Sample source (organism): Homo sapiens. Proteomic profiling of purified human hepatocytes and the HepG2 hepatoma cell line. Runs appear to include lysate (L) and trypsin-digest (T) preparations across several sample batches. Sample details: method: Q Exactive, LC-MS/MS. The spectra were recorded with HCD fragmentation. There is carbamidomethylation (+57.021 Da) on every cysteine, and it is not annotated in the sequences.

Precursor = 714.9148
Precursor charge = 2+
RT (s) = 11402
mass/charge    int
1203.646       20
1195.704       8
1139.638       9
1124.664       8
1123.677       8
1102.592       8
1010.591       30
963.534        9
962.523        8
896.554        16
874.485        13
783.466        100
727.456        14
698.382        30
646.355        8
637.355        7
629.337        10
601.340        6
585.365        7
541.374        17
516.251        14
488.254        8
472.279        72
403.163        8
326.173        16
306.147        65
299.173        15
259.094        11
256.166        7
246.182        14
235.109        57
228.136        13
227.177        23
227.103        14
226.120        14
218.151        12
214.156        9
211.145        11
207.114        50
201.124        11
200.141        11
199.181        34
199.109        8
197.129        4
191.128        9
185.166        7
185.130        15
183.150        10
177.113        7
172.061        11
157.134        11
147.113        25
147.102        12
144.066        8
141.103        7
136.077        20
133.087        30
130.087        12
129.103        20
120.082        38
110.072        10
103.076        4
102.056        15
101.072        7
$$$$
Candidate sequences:
1) SFALNLPTLPEVK | 99%
Formula: C67H109N15O19; Calculated mass: 1427.8024 Da; Precursor error: +8.8 ppm; Intensity explained: 62%; Bonds covered: 9 of 12; Protein match: Apolipoprotein B-100 (APOB, P04114); Species: Homo sapiens; Measured neutral mass: 1427.815 Da; Order not fixed by the main ion series: S1-F2, P7-T8, P10-E11
Assignments: 102.056 (immonium E), 120.082 (immonium F), 129.103 (y1-H2O), 130.087 (y1-NH3), 147.113 (y1), 157.134 (internal-AL-CO), 183.150 (internal-LP-CO), 185.130 (internal-AL), 199.109 (internal-PT), 200.141 (internal-LN-CO), 207.114 (a2), 211.145 (internal-LP), 227.103 (internal-PE), 228.136 (internal-LN), 235.109 (b2), 246.182 (y2), 299.173 (internal-ALN), 306.147 (b3), 326.173 (internal-PEV), 472.279 (y4), 516.251 (b5-NH3), 585.365 (y5), 629.337 (b6-NH3), 637.355 (internal-PTLPEV), 646.355 (b6), 783.466 (y7), 896.554 (y8), 1010.591 (y9), 1123.677 (y10)